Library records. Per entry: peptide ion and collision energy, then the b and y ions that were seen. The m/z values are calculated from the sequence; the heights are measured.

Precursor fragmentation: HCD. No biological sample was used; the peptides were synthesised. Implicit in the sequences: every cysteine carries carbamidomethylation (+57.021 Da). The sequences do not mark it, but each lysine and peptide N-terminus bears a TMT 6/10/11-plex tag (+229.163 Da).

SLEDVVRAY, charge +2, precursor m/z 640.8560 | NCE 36
182.081 (110) y1, 253.118 (50) y2, 317.202 (120) b1, 409.219 (50) y3, 430.286 (90) b2, 508.288 (30) y4, 514.801 (280) b7++, 550.319 (40) b8++, 559.329 (709) b3, 607.356 (480) y5,
674.356 (999) b4, 722.383 (140) y6, 773.424 (460) b5, 851.426 (100) y7, 872.493 (210) b6, 964.510 (120) y8

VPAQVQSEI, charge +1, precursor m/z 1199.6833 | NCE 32
329.239 (999) b1, 348.177 (30) y3, 426.291 (40) b2, 476.235 (30) y4, 497.328 (180) b3, 625.387 (559) b4, 703.362 (20) y6, 724.456 (320) b5, 852.514 (230) b6, 871.452 (350) y8,
939.546 (100) b7, 1068.589 (140) b8

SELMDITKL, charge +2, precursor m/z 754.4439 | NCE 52
317.202 (569) b1, 446.245 (999) b2, 489.360 (80) y2, 559.329 (300) b3, 590.407 (80) y3, 690.369 (90) b4, 703.492 (20) y4, 805.396 (390) b5

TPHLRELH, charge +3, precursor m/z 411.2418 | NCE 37
156.077 (999) y1, 283.168 (220) b3++, 331.218 (639) b1, 398.203 (40) y3, 402.727 (110) y6++, 417.761 (320) b5++, 451.254 (70) y7++, 482.282 (470) b6++, 538.824 (120) b7++, 554.305 (60) y4,
565.330 (150) b3, 667.389 (230) y5